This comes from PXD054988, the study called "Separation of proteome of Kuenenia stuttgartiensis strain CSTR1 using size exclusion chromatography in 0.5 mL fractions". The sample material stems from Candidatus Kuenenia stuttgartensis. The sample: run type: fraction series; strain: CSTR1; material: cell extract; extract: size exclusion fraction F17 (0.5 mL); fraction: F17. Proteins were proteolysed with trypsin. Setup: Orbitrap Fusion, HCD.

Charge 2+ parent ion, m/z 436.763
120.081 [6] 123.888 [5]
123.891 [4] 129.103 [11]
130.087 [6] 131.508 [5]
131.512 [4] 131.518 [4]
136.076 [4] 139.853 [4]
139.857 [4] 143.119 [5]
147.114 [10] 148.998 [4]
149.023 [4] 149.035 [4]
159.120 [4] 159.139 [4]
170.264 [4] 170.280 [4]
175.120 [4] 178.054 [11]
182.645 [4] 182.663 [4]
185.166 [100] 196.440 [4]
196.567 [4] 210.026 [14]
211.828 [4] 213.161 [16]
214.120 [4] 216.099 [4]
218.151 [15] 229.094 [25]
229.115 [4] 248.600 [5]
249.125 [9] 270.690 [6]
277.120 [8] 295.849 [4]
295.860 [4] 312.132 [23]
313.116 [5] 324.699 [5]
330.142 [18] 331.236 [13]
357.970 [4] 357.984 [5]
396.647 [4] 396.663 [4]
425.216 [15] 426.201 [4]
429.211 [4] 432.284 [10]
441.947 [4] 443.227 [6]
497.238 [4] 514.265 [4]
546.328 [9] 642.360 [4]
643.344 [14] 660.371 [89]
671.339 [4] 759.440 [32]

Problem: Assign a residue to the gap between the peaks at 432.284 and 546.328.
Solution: The two peaks differ by 114.044; this matches asparagine (N), residue mass 114.043.

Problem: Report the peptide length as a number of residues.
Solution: 8 residues.

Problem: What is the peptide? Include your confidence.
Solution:
* LVNNTLAK (prob. 0.99)

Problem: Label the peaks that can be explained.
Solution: y1-H2O 129.103 | y1-NH3 130.087 | y1 147.114 | a2 185.166 | b2 213.161 | internal VN 214.120 | internal NT 216.099 | y2 218.151 | internal NN 229.094 | internal NNT-H2O 312.132 | internal NNT 330.142 | y3 331.236 | internal VNNT 429.211 | y4 432.284 | internal NNTL 443.227 | y5 546.328 | y6-H2O 642.360 | y6-NH3 643.344 | y6 660.371 | y7 759.440

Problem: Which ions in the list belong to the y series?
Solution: y1, y2, y3, y4, y5, y6 and y7.